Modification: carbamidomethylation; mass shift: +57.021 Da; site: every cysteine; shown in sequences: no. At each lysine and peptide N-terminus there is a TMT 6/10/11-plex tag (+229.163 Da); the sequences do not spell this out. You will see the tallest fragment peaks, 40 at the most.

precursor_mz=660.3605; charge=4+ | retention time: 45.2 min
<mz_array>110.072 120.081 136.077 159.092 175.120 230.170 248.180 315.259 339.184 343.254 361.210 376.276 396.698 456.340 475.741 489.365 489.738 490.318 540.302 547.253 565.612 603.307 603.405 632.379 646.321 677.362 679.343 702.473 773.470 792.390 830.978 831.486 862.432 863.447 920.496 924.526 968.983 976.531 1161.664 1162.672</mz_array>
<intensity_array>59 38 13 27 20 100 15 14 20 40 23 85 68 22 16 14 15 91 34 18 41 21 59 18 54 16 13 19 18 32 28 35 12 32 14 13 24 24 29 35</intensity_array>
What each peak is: {"110.072": "Imm-H", "120.081": "Imm-F", "136.077": "Imm-Y", "159.092": "Imm-W", "230.170": "intact tag", "339.184": "b3++", "376.276": "y1+", "396.698": "b4++", "489.738": "b5++", "490.318": "y2+", "540.302": "b2+", "547.253": "b6++", "565.612": "b9+++", "603.307": "b10+++", "603.405": "y3+", "646.321": "b11+++", "677.362": "b3+", "679.343": "b12+++", "702.473": "y4+", "773.470": "y9++", "792.390": "b4+", "830.978": "y10++", "831.486": "y10++ isotope", "968.983": "b11++"}
Ranking:
1. FYHDWN[+0.9840]DKEIEVLNK [near certain, 99%]
PTMs: deamidation on N6
Molecular formula: C114[13C]12H187N24[15N]3O34
Matched intensity: 73%
From protein: Obg-like ATPase 1 (Ola1, A0JPJ7)
Position in protein: 202-216
Organism: Rattus norvegicus
Neutral mass: 2637.413 Da

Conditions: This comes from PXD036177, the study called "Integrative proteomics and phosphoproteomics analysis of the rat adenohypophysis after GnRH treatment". The specimen is from Rattus norvegicus. Recorded for this sample: material: adenohypophysis; multiplexed conditions: negative control and GnRH (gonadorelin) treated. The protease used was trypsin. The spectra come from Q Exactive HF, and fragmentation was by HCD.